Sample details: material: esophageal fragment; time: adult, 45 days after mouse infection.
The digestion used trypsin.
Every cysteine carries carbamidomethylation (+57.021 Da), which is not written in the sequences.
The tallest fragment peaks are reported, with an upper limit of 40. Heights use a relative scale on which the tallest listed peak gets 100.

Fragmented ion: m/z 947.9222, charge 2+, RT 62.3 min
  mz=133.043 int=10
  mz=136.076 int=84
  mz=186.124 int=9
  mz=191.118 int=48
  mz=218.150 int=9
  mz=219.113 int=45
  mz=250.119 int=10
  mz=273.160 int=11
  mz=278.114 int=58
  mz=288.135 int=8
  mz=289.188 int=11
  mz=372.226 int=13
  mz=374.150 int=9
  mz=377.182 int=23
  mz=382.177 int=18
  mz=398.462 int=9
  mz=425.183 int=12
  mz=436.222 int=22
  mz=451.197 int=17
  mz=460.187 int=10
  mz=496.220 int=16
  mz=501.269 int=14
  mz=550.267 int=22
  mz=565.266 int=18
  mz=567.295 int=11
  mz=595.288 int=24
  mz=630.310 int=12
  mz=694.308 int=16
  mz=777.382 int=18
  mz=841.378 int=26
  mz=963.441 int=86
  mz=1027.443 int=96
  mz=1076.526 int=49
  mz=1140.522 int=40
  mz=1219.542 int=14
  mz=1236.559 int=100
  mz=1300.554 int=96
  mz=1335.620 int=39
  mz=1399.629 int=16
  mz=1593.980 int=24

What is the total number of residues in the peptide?
It has 16 residues.

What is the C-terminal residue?
Lysine, K.

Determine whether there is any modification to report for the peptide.
The answer is yes: oxidation on M13.

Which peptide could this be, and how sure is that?
AFYNVCLGEFEEM[Oxidation]AAK (prob. 99%)

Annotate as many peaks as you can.
immonium C(cam) = 133.04, immonium Y = 136.08, a2+ = 191.12, y2+ = 218.15, b2+ = 219.11, int. YN-CO = 250.12, int. YN = 278.11, y3+ = 289.19, y4-CH4SO+ = 372.23, int. NVC = 374.15, int. YNV = 377.18, b3+ = 382.18, int. FYN = 425.18, y4+ = 436.22, int. CLGE = 460.19, b4+ = 496.22, y5-CH4SO+ = 501.27, y5+ = 565.27, a5+ = 567.30, b5+ = 595.29, y6-CH4SO+ = 630.31, y6+ = 694.31, y7-CH4SO+ = 777.38, y7+ = 841.38, y9-CH4SO+ = 963.44, y9+ = 1027.44, y10-CH4SO+ = 1076.53, y10+ = 1140.52, y11-CH4SO+ = 1236.56, y11+ = 1300.55, y12-CH4SO+ = 1335.62, y12+ = 1399.63

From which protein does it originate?
Ornithine aminotransferase (A0A3Q0KBD1), residues 114 to 129; it is shared, with other genes numbering 1.

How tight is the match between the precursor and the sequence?
The mass error is +1.1 ppm, as the calculated m/z is 947.9211.